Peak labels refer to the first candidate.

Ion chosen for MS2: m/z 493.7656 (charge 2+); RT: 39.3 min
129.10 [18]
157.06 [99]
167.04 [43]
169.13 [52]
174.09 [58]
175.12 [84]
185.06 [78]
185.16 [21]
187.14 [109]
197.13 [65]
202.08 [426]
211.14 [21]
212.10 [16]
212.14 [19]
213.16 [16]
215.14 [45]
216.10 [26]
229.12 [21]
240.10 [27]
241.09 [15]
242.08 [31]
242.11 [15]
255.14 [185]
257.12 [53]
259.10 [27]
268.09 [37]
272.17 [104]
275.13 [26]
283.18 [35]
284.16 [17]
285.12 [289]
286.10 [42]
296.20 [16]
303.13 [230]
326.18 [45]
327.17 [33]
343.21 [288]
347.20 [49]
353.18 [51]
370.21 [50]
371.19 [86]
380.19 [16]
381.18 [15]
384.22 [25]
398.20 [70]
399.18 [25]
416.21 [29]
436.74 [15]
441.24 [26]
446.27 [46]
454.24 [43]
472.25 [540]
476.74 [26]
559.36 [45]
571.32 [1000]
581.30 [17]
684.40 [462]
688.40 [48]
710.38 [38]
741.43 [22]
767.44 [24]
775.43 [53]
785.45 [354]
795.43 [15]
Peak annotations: 175.12 y1, 272.17 y2, 343.21 y3, 472.25 y4, 571.32 y5, 684.40 y6, 785.45 y7, 202.08 b2, 303.13 b3, 416.21 b4, 255.14 y2-NH3, 326.18 y3-NH3, 454.24 y4-H2O, 767.44 y7-H2O, 384.22 y7-H2O++, 441.24 y8-H2O++, 185.06 b2-NH3, 285.12 b3-H2O, 286.10 b3-NH3, 398.20 b4-H2O, 399.18 b4-NH3, 174.09 a2, 275.13 a3, 185.16 internal-LV-CO, 187.14 internal-TL-CO, 197.13 internal-TL-H2O, 213.16 internal-LV, 215.14 internal-TL, 216.10 internal-NT, 229.12 internal-VE
Putative IDs: {"SNTLVEAPR": "confident"}
Mass error: -2.6 ppm
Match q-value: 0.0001
Measured neutral mass: 985.517 Da
Another precursor seems to contribute: NPSELVATR (2+, m/z 493.77): 212.10 b2, 347.20 y3, 446.27 y4, 559.36 y5, 688.40 y6, 775.43 y7

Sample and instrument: The sample originates from Marchantia polymorpha. Proteins were subjected to digestion with trypsin. MS2 spectra: HCD, acquired on Orbitrap Exploris 480.